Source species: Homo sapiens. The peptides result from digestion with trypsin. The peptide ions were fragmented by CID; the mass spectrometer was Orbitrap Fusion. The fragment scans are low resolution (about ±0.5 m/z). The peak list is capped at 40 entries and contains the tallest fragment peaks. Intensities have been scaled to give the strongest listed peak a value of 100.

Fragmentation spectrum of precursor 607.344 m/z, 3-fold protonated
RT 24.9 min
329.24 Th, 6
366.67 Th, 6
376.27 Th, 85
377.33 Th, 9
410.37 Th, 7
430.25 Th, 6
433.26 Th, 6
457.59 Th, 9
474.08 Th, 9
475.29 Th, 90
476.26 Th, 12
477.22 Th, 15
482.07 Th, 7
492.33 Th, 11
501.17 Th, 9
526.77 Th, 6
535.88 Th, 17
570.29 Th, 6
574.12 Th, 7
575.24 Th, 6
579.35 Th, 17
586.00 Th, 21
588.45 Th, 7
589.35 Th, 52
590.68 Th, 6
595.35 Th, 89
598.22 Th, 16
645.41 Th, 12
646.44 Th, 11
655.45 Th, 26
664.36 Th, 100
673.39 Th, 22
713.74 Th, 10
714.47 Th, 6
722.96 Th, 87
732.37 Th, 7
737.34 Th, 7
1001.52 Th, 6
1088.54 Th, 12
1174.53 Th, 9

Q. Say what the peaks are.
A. 376.27 = y1 | 475.29 = y2 | 645.41 = y3 | 732.37 = y4 | 366.67 = y4++ | 410.37 = y5++ | 329.24 = b1 | 430.25 = b2 | 655.45 = b4 | 457.59 = b7++ | 1001.52 = b8 | 501.17 = b8++ | 1088.54 = b9 | 588.45 = b10++ | 673.39 = b11++ | 722.96 = b12++ | 737.34 = y12-H2O++ | 535.88 = b9-H2O++ | 579.35 = b10-H2O++ | 664.36 = b11-H2O++ | 377.33 = y1 isotope | 476.26 = y2 isotope

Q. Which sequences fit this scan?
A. [TMT6plex]-VTPQSDGSSSK[Acetyl]VK[TMT6plex]
Confidence: very strong

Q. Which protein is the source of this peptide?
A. Heat shock 70 kDa protein 4 (HSPA4, P34932), residues 467 to 479.

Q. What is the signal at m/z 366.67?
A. m/z 366.67 is assigned as y4++, that is, the last 4 residues (SKVK), charge 2+.